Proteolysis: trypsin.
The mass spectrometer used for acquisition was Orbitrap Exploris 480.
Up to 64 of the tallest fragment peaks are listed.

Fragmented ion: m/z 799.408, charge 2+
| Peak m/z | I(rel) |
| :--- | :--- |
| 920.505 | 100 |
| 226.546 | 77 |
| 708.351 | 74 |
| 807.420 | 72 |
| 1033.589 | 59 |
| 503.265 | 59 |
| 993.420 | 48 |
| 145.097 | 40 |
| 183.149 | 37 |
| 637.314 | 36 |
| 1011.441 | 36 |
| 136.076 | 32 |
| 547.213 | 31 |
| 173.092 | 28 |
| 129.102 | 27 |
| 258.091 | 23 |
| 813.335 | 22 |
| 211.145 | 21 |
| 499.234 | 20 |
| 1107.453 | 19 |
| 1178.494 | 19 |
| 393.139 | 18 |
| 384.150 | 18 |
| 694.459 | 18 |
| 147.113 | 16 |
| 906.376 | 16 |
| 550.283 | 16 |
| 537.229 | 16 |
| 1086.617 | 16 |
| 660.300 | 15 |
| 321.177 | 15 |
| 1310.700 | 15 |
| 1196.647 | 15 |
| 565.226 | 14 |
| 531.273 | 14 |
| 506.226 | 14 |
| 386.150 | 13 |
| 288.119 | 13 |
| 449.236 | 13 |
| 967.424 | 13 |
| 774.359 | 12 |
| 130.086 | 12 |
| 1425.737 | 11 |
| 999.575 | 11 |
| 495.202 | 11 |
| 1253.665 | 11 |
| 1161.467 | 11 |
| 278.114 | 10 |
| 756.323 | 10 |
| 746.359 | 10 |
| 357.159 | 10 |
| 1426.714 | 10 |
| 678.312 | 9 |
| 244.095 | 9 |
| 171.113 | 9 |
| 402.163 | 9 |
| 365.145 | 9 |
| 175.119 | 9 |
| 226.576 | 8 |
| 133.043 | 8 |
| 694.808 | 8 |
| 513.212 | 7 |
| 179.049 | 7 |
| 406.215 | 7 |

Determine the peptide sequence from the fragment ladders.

The precursor's neutral mass is 1596.801 Da, given m/z 799.408 and charge 2+.

y ladder as read from the C-terminus, with water plus a proton (19.018) as the base:
y1 147.113: +128.095 = K
y3 321.177: +174.064 = maybe S + S
y4 449.236: +128.059 = Q
y5 550.283: +101.047 = T
y6 637.314: +87.031 = S
y7 708.351: +71.037 = A
y8 807.420: +99.069 = V
y9 920.505: +113.085 = L/I
y10 1033.589: +113.084 = L/I
y11 1196.647: +163.058 = Y
y12 1253.665: +57.018 = G
y13 1310.700: +57.035 = G
Gap from the last y ion to MH+: 287.11 = a gap that fits T + W (order open)

Start at 1.007 (a proton) and follow the b series from the N-terminus:
b2 173.092: +172.085 = a gap that fits A + T (order open)
b3 288.119: +115.027 = D
b ion 402.163: +114.044 = maybe N, or G + G
b ion 565.226: +163.063 = Y
b ion 678.312: +113.086 = L/I

Reading, N- to C-terminus: (172.085 Da)DGGYLLVASTQ(174.064 Da)K (unresolved stretches are given as masses). I and L are not distinguished.

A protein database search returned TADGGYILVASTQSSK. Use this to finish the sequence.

Gap 172.085 -> TA (172.085)
Gap 174.064 -> SS (174.064)
The peptide's calculated mass is 1596.800 Da.

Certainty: 99%
Annotation:
ion	m/z
y1	147.113
y3	321.177
y4	449.236
y5	550.283
y6	637.314
y7	708.351
y8	807.420
y9	920.505
y10	1033.589
y11	1196.647
y12	1253.665
y13	1310.700
b2	173.092
b3	288.119
b5	402.163
b6	565.226
b7	678.312
y1-H2O	129.102
y1-NH3	130.086
b5-H2O	384.150
b6-H2O	547.213
b7-H2O	660.300
a2	145.097
a6	537.229
internal VA	171.113
internal ADG	244.095
internal GGY	278.114
internal DGGY	393.139
imm Y	136.076